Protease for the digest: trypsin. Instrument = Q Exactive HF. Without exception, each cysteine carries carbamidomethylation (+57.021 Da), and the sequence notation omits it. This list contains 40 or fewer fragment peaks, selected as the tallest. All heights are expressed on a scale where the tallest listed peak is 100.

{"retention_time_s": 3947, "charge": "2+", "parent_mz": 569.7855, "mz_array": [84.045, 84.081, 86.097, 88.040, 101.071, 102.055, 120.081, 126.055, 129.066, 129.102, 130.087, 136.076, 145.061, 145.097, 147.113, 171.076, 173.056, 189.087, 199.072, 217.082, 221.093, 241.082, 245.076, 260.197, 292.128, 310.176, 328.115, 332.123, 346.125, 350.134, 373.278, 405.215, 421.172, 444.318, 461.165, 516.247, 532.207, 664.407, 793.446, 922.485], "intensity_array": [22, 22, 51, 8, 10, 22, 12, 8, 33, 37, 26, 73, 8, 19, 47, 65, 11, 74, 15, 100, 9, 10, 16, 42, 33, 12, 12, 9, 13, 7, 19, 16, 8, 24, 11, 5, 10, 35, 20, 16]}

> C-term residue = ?
It is lysine (K).

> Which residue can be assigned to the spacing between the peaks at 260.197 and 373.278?
The interval measures 113.081 and matches leucine or isoleucine (L/I), residue mass 113.084.

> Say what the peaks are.
147.11 → y1
260.20 → y2
373.28 → y3
444.32 → y4
664.41 → y6
793.45 → y7
922.49 → y8
217.08 → b2
346.13 → b3
129.10 → y1-18
130.09 → y1-17
199.07 → b2-18
328.12 → b3-18
189.09 → a2
221.09 → int GY
245.08 → int DE
292.13 → int GYA
332.12 → int EGY-18
350.13 → int EGY
405.22 → int GYAL
421.17 → int EGYA
84.05 → imm. E-18
84.08 → imm. K-17
86.10 → imm. L/I
88.04 → imm. D
102.06 → imm. E
136.08 → imm. Y

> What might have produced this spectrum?
TDEEGYALLK (confident, 99%)

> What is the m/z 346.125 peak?
m/z 346.125: b3, the first 3 residues (TDE), charge 1+.

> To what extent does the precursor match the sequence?
The error is +0.9 ppm, given a calculated m/z of 569.7850.

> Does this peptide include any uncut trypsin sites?
None present.